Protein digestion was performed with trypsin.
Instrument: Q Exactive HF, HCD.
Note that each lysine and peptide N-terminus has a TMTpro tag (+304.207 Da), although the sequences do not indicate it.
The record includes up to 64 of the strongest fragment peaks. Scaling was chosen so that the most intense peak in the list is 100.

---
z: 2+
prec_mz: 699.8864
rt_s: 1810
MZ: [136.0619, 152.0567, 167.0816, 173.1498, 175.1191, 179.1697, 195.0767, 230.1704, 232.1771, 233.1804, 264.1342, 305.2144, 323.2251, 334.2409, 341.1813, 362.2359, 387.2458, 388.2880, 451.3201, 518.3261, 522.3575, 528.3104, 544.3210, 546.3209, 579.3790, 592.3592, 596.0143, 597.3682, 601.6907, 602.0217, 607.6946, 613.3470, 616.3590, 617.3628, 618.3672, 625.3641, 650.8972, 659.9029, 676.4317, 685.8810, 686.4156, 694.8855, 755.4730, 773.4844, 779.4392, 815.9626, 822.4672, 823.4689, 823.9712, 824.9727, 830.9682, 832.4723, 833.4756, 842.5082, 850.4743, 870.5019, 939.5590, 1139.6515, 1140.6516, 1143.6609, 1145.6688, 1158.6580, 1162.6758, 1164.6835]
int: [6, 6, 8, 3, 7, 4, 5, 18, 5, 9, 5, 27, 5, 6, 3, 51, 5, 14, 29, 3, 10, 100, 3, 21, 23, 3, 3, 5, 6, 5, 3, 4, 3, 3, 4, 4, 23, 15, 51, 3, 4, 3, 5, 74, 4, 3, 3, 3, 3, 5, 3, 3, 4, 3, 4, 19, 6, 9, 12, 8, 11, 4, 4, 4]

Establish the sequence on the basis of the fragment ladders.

Precursor m/z 699.8864, charge 2+, neutral mass 1397.758 Da.

y ladder from the C-terminus, baseline water + proton = 19.018:
y1 451.3201: +432.3023 = K(+304.21)
y2 522.3575: +71.0374 = A
y3 579.3790: +57.0215 = G
y4 676.4317: +97.0527 = P
y5 773.4844: +97.0527 = P
Interval from the last y ion to the full peptide (MH+): 625.28 = an open gap

So far the sequence reads (625.28 Da)PPGAK, with masses in place of the unread parts.

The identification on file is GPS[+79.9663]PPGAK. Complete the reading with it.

625.28 = [+304.2071]-GPS[+79.9663] (calculated 625.280)
Whole peptide: calculated 1397.757 Da, measured 1397.758.

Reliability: confident
Labelled peaks:
m/z 305.2144: tag ion
m/z 334.2409: a1
m/z 362.2359: b1
m/z 387.2458: y5(2+)
m/z 451.3201: y1
m/z 522.3575: y2
m/z 528.3104: b3-98
m/z 579.3790: y3
m/z 625.3641: b4-98
m/z 650.8972: p-98(2+)
m/z 676.4317: y4
m/z 773.4844: y5
m/z 779.4392: b6-98
m/z 842.5082: y6-98
m/z 850.4743: b7-98
m/z 939.5590: y7-98